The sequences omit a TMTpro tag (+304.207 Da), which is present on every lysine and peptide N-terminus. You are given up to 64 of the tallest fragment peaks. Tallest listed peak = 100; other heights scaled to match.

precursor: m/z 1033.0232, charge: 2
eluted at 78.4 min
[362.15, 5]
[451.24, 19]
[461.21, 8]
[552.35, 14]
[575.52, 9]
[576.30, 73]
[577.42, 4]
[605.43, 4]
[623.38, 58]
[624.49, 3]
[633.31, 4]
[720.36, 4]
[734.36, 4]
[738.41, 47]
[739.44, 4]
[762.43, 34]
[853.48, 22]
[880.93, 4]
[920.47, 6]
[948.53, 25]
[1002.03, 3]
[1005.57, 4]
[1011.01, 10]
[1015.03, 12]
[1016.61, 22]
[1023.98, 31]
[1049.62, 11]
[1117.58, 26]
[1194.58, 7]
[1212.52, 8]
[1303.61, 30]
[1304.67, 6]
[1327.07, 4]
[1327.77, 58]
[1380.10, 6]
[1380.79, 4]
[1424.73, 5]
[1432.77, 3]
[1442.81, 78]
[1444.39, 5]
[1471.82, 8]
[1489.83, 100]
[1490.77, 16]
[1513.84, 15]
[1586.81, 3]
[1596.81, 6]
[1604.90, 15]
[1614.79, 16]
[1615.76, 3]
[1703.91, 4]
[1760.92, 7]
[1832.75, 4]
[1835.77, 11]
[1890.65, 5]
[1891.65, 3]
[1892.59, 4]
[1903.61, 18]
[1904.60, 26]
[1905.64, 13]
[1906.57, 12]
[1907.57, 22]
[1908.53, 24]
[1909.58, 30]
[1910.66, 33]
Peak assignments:
362.15: b1
451.24: y1
461.21: b2
552.35: y2
576.30: b3
577.42: b3 13C
623.38: y3
624.49: y3 13C
633.31: b4
720.36: y4-H2O
734.36: a5
738.41: y4
739.44: y4 13C
762.43: b5
853.48: y5
920.47: a6
948.53: b6
1016.61: y6
1023.98: prec-H2O 2+
1049.62: b7
1117.58: y7
1194.58: b8-H2O
1212.52: b8
1303.61: y8
1304.67: y8 13C
1327.77: b9
1424.73: b10-H2O
1432.77: y9
1442.81: b10
1471.82: y10-H2O
1489.83: y10
1490.77: y10 13C
1513.84: b11
1596.81: b12-H2O
1604.90: y11
1614.79: b12
1615.76: b12 13C
1703.91: y12
Candidate sequences:
* GVDGEWTYDDATK | secure, 99%
Formula: C79[13C]14H139N17[15N]4O31
Calculated monoisotopic mass: 2064.0297 Da
Error: +1.0 ppm
Share of listed intensity explained: 74%
Backbone bonds with an ion: 12 of 12
From protein: Immunoglobulin G-binding protein G (spg, P06654)
Residues: 264-276
Taxon: Streptococcus sp.
Observed mass: 2064.032 Da

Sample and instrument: Species: Mus musculus. Experimental condition: strain: E14 embryonic stem cells, DPY30-mAID; material: cells; extract: immunoprecipitate; mixed conditions: vehicle (DMSO) 0 h and auxin 8 h; anti-RNA polymerase II and IgG control pull-downs. Enzyme used for proteolysis: trypsin. Fragment spectra were generated by CID and measured on Orbitrap Fusion Lumos. Fragments were measured at unit resolution, so match them within 0.5 m/z.